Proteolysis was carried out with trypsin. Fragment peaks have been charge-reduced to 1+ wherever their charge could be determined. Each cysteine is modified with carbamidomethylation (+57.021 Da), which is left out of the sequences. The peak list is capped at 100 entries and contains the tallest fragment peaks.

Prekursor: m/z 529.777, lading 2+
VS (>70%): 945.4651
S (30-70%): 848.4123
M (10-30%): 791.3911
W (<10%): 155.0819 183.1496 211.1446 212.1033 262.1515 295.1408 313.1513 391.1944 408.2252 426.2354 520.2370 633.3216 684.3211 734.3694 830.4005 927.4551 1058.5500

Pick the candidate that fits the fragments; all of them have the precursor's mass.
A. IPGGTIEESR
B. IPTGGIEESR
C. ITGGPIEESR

A, that is, IPGGTIEESR. Match counts for b and y ions: 10 for A, 8 for B and 6 for C.

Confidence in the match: high
Peaks accounted for: 155.0819 -> int. PG, 183.1496 -> a2, 211.1446 -> b2, 212.1033 -> int. PGG, 262.1515 -> y2, 313.1513 -> int. PGGT, 391.1944 -> y3, 408.2252 -> b5-H2O, 426.2354 -> b5, 520.2370 -> y4, 633.3216 -> y5, 734.3694 -> y6, 791.3911 -> y7, 830.4005 -> y8-H2O, 848.4123 -> y8, 927.4551 -> y9-H2O, 945.4651 -> y9, 1058.5500 -> precursor